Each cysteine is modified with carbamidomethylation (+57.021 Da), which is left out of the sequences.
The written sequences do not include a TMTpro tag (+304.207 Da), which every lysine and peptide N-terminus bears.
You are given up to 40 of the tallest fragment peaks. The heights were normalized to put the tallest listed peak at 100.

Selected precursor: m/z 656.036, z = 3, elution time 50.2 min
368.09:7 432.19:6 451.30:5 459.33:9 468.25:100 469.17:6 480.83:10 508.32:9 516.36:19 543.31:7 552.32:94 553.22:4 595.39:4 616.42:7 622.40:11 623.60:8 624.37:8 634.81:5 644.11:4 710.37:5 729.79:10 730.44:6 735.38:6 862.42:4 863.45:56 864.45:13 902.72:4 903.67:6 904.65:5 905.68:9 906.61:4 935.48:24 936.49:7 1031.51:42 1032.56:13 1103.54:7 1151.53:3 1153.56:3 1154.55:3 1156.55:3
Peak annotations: 451.30 y1; 508.32 y2; 595.39 y3; 710.37 y4; 935.48 y6; 468.25 y6^2; 1103.54 y8; 552.32 y8^2; 616.42 y9^2; 622.40 b3; 735.38 b4; 863.45 b5; 480.83 b6^2; 1031.51 b7; 516.36 b7^2; 459.33 y6-H2O^2; 543.31 y8-H2O^2; 864.45 b5+i; 936.49 y6+i; 1032.56 b7+i
ID: SVMLQPAPQDSGK
Probability: 99%
PTMs: only the fixed ones; Formula: C73[13C]14H146N18[15N]4O26S; Theoretical neutral mass: 1965.0850 Da; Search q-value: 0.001; Protein's organism: Homo sapiens

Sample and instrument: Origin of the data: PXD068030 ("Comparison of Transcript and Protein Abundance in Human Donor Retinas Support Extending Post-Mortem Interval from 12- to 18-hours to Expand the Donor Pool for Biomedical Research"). The sample analysed here came from Homo sapiens. Experimental condition: material: retina (macular punch inferior to fovea); mixed in multiplex: post-mortem interval 12 h and 18 h, 7 donors; fraction: high pH fraction 35% acetonitrile. Protease used: trypsin. Instrument = Orbitrap Eclipse; fragmentation = CID. Fragments were measured at unit resolution, so match them within 0.5 m/z.